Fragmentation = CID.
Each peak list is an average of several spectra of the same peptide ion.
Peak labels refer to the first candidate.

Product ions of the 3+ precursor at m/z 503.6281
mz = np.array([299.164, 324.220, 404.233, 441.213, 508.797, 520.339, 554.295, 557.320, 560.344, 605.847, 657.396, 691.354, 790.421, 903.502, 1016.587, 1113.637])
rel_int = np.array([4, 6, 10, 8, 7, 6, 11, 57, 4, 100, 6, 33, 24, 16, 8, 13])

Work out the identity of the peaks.
441.213 is y3; 554.295 is y4; 691.354 is y5; 790.421 is y6; 903.502 is y7; 1016.587 is y8; 508.797 is y8++; 1113.637 is y9; 557.320 is y9++; 605.847 is y10++; 404.233 is y10+++; 299.164 is b3; 324.220 is int PLL; 520.339 is int PPLLV; 560.344 is int PLLVH; 657.396 is int PPLLVH

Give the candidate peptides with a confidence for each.
1. ANLPPLLVHLHER (confident)